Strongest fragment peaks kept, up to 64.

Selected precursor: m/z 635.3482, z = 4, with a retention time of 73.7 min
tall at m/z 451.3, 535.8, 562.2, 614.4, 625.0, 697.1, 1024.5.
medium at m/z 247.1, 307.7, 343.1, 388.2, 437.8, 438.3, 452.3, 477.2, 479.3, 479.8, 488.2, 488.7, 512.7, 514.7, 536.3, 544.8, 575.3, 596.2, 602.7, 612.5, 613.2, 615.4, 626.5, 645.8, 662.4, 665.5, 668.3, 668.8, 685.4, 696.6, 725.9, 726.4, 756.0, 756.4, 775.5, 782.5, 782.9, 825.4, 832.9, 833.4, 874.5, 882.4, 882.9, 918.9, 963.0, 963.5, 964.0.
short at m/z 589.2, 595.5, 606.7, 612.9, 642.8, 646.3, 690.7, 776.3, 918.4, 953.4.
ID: (tmtpro)-AQTGLVTLDSGYGNTAAYK(tmtpro)
Estimated confidence: 99%
Also possible: none
Mods: a TMTpro tag on the N-terminus and a TMTpro tag on K19
Calculated mass: 2537.3623 Da
Precursor mass error: +0.6 ppm
Explained intensity: 38%
Backbone bonds with an ion: 12 of 18
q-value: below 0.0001
Observed mass: 2537.364 Da
Matched peaks:
- 307.7: y2^2
- 451.3: y1
- 452.3: y1 isotope
- 514.7: y7^2
- 614.4: y2
- 615.4: y2 isotope
- 625.0: y9^2
- 645.8: b10^2
- 662.4: b4
- 665.5: b11-18^2
- 668.8: y10^2
- 685.4: y3
- 725.9: y11^2
- 756.0: b12^2
- 756.4: y4
- 775.5: b5
- 776.3: b5 isotope
- 782.5: y12^2
- 874.5: b6
- 882.4: y14^2
- 963.5: b17^2

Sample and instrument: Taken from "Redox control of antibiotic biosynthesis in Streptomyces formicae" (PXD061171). Material from Streptomyces formicae was analysed. Sample conditions: material: whole-cell biomass; medium: SFM agar; time: 5 days growth. Proteolytic enzyme: trypsin. MS2 spectra: CID, acquired on Orbitrap Eclipse. The fragment scans are low resolution (about ±0.5 m/z).